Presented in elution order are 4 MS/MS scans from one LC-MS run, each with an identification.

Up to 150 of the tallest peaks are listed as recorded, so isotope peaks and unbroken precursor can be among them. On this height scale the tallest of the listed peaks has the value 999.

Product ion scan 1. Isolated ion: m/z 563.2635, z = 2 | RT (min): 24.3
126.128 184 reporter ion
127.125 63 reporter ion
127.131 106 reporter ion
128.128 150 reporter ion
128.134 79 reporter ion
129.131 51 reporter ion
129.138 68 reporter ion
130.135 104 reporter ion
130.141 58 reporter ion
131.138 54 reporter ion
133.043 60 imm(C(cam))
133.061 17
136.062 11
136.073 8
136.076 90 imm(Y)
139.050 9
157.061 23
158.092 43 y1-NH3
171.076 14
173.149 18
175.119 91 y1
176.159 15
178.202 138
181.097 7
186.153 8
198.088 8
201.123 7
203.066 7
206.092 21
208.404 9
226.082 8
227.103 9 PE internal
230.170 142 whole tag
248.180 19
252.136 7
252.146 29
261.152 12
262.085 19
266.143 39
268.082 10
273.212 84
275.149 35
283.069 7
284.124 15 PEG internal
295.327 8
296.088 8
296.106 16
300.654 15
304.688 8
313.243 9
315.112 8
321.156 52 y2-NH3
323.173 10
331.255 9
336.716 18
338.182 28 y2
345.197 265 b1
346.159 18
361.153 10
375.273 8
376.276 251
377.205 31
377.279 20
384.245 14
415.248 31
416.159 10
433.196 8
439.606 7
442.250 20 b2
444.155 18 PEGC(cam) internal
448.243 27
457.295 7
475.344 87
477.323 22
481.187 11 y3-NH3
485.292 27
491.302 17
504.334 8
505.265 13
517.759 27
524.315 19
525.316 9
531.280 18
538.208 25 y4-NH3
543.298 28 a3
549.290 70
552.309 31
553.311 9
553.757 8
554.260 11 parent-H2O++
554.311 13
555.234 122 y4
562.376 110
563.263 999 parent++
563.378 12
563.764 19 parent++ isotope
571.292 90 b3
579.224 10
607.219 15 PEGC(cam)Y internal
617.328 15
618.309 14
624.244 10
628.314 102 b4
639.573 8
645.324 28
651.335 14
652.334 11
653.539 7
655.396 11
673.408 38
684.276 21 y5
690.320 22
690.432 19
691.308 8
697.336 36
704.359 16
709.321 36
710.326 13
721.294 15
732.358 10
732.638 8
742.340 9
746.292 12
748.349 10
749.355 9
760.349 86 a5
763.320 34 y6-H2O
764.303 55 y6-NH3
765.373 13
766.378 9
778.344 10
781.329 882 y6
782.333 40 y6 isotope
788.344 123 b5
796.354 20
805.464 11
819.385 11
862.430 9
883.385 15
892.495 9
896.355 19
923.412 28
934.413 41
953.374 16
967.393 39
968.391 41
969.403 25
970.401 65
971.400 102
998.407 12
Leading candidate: (tmt)-DPEGC(cam)YR - 99%
Apparently also in the isolation window: (tmt)-M(ox)ATC(cam)SSDQSVK(tmt), 3+, precursor 563.29. Ions: y1 376.276, b2 448.243, y2 475.344, b3 549.290, y3 562.376, y4 690.432, b4 709.321, b5 796.354, y5 805.464, b6 883.385, y6 892.495, b7 998.407

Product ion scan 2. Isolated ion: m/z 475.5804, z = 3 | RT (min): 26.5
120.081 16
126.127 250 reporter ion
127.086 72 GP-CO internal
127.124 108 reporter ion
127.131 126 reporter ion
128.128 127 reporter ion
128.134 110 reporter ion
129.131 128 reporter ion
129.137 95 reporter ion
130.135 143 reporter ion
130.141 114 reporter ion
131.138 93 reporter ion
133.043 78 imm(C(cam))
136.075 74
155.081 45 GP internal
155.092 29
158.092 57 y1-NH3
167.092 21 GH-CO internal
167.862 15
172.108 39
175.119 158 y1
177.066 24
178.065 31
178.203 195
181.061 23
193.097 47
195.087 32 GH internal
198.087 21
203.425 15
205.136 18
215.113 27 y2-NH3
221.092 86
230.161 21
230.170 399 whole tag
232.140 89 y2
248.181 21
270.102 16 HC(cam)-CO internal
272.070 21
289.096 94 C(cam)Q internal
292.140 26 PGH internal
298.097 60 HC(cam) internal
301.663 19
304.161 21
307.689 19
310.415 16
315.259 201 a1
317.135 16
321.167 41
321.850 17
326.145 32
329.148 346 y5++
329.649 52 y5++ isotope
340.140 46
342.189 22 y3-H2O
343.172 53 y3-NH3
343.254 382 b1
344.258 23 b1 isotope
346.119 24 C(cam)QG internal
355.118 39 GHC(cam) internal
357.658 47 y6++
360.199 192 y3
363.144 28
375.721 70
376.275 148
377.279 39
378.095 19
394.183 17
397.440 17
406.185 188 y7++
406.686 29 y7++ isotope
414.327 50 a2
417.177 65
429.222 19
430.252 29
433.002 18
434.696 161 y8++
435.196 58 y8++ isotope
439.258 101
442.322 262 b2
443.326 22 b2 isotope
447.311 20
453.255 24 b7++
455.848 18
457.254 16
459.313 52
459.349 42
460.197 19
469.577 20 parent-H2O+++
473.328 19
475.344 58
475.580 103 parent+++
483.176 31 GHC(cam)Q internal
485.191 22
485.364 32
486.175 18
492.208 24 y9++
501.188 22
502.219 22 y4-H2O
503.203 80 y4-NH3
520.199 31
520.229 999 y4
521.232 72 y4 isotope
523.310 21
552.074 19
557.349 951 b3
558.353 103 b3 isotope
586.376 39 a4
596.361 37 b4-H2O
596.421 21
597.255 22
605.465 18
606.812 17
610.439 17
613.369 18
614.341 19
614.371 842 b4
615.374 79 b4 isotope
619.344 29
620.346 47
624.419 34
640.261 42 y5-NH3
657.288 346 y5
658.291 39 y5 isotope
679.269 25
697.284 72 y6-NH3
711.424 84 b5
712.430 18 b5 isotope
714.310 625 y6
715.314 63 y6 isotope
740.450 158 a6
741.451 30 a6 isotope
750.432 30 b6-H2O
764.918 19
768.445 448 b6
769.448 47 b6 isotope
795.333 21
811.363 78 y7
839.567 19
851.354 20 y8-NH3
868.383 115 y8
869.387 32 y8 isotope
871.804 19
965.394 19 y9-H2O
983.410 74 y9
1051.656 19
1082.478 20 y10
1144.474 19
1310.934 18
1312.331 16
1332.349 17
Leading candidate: (tmt)-LVDGPGHC(cam)QGR - 99%

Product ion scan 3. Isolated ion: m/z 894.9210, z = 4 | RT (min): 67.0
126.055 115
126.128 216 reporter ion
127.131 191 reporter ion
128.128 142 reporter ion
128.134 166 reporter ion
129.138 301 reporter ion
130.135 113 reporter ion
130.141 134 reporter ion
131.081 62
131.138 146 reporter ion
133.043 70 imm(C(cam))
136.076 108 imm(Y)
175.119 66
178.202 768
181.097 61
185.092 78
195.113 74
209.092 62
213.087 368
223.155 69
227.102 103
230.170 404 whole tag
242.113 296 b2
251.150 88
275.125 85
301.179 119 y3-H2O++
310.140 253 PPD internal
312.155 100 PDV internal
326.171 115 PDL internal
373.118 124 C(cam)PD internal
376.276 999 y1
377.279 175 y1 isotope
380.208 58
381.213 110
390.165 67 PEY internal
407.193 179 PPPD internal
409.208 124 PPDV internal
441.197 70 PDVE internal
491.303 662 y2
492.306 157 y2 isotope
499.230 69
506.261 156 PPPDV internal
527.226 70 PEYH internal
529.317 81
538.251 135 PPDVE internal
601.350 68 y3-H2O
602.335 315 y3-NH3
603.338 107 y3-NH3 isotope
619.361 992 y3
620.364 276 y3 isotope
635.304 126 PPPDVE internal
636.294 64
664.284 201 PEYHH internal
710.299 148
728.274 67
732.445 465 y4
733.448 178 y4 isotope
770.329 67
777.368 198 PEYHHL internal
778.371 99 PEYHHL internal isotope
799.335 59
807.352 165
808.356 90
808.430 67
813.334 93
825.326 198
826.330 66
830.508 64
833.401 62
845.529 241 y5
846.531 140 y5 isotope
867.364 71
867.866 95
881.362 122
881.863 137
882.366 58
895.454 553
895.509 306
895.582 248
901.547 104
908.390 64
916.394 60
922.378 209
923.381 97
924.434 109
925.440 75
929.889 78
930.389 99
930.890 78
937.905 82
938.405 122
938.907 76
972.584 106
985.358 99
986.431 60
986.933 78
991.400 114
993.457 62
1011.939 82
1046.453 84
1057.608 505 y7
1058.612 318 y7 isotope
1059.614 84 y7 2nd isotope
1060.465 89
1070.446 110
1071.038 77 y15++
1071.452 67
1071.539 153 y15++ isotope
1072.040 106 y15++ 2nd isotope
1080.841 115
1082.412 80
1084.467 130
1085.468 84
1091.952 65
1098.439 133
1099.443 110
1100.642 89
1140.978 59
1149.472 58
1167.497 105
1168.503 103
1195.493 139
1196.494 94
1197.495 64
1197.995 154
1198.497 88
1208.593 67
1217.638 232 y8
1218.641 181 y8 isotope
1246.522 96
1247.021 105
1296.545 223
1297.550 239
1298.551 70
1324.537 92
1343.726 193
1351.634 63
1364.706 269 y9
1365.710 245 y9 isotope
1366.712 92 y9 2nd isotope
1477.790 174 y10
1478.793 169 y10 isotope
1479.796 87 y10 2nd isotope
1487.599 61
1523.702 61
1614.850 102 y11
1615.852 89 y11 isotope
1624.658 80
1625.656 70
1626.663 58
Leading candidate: (ac)-AQPPPDVEGDDC(cam)LPEYHHLFC(cam)PDLLQDK(tmt) - 90%

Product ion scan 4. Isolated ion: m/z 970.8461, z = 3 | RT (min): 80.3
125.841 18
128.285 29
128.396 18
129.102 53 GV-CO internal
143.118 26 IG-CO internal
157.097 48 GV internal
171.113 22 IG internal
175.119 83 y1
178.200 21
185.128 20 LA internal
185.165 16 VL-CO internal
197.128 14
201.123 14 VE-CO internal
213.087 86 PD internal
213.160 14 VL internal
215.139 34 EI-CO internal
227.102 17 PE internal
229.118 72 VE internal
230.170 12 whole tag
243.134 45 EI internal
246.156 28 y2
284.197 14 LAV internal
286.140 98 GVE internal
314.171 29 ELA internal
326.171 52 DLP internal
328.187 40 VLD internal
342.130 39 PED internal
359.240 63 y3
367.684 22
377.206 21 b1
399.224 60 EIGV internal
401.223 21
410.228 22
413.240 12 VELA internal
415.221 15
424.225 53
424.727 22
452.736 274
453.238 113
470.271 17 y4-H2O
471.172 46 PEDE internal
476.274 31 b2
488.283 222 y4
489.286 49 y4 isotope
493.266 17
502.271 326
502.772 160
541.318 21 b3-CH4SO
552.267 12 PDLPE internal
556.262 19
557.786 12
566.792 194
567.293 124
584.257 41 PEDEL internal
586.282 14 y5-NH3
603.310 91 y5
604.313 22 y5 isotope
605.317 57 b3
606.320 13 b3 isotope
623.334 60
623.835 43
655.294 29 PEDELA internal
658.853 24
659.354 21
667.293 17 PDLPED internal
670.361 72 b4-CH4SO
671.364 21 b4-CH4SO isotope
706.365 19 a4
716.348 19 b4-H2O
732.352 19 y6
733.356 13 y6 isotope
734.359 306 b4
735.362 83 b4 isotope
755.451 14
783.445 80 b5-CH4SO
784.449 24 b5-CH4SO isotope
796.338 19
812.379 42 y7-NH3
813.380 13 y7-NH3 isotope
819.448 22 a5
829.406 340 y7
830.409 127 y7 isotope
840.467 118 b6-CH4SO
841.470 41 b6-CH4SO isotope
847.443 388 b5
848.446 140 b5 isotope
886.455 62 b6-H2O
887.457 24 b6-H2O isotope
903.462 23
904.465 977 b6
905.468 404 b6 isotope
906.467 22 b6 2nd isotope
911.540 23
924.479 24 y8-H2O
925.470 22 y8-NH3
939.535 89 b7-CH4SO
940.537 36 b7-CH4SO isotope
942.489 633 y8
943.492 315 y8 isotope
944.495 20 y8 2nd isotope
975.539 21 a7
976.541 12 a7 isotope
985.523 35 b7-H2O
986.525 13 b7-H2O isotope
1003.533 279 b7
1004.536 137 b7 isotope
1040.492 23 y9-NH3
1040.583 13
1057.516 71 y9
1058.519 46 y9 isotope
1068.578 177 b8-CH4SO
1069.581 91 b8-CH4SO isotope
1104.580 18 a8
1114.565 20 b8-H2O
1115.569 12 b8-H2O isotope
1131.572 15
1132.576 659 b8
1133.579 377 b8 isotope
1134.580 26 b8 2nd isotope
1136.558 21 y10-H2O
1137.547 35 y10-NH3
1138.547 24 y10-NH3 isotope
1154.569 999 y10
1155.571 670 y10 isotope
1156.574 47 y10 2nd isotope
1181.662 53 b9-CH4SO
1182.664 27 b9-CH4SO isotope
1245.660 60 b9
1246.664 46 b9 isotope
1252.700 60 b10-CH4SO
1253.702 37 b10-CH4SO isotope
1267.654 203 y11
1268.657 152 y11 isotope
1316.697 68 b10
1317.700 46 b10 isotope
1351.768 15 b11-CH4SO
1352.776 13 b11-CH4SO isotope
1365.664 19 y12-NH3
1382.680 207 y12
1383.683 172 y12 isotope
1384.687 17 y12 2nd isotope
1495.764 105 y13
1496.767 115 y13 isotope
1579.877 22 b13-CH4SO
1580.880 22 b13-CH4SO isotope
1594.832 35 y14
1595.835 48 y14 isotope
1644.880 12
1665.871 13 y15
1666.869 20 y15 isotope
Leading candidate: (tmt)-M(ox)VEEIGVELAVLDLPDLPEDELAR - 99%

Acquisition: The analysed material came from Mus musculus. The sample: run type: fraction series; material: liver; genotype: Hlcs floxed; time: 24 h fasted; tmt mix: eGFP-injected control and iCre-injected Hlcs liver knockout; fraction: 17. Protease used: trypsin. How were the spectra acquired? On Orbitrap Fusion Lumos, using HCD.